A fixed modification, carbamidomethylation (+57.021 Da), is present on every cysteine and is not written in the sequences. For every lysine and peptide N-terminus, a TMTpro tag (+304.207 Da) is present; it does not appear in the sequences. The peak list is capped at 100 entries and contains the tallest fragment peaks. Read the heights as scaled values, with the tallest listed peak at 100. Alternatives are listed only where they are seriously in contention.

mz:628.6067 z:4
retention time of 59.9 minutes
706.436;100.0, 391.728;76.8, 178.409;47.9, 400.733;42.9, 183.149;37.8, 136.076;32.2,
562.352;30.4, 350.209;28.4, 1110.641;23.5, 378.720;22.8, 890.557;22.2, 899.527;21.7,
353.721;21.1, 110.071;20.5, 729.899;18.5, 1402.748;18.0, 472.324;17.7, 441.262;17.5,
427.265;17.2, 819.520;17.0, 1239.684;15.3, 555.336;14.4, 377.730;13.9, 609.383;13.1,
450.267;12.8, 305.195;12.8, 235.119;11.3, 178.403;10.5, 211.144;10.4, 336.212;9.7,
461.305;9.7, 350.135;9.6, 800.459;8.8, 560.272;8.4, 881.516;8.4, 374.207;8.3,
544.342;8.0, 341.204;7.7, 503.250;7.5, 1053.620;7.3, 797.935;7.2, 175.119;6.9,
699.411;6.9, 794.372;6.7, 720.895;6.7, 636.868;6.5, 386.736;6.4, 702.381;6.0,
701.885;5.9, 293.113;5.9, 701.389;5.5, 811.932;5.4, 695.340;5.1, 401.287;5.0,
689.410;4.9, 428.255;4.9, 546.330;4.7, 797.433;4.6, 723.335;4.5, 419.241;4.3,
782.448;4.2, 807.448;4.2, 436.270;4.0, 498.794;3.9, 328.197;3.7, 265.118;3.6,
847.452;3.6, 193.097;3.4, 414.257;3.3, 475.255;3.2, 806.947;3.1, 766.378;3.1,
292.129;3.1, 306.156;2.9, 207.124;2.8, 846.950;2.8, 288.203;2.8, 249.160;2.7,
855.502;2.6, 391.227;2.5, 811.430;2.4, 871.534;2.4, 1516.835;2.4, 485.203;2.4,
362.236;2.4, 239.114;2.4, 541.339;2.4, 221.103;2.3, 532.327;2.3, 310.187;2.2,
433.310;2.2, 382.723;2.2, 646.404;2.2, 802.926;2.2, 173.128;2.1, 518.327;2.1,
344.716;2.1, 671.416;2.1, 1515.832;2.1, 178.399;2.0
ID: GVTHTVPIYEGYALPHAILR
Certainty: secure, 99%
Modifications: only the fixed ones
Chemical formula: C111[13C]7H184N28[15N]2O30
Monoisotopic mass: 2510.3970 Da
Precursor mass error: +0.3 ppm
Explained intensity: 81%
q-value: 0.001
Measured neutral mass: 2510.398 Da
Peptide ends: one end was not made by the enzyme
Explained peaks:
110.071  imm H
136.076  imm Y
175.119  y1
183.149  internal PI-CO
207.124  internal PH-CO
211.144  internal PI
221.103  internal TH-H2O
235.119  internal PH
239.114  internal TH
265.118  internal YE-CO
288.203  y2
292.129  internal GYA
293.113  internal YE
305.195  y5++
306.156  internal PHA
341.204  b4-H2O++
350.135  internal YEG
350.209  b4++
353.721  y6++
362.236  b1
374.207  internal PIY
391.728  b5-H2O++
400.733  b5++
401.287  y3
419.241  internal ALPH
433.310  a2
441.262  b6-H2O++
450.267  b6++
461.305  b2
472.324  y4
498.794  b7++
503.250  internal PIYE
532.327  internal PHAIL
544.342  b3-H2O
546.330  b8-H2O++
555.336  b8++
560.272  internal PIYEG
562.352  b3
609.383  y5
636.868  b9++
671.416  a4
689.410  y6-NH3
699.411  b4
701.389  b10++
701.885  b10++ 13C
702.381  b10++ 13C2
706.436  y6
720.895  b11-H2O++
723.335  internal PIYEGY
729.899  b11++
782.448  b5-H2O
797.935  y14-H2O++
800.459  b5
806.947  y14++
807.448  y14++ 13C
811.430  b12++
819.520  y7
846.950  b13++
847.452  b13++ 13C
871.534  a6
881.516  b6-H2O
890.557  y8
899.527  b6
1053.620  y9
1110.641  y10
1239.684  y11
1402.748  y12
1515.832  y13
1516.835  y13 13C

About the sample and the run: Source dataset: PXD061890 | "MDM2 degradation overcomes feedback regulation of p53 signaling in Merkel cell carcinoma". Source organism: Homo sapiens. enzyme=trypsin. The mass spectrometer used was Orbitrap Fusion Lumos, with HCD as the fragmentation method.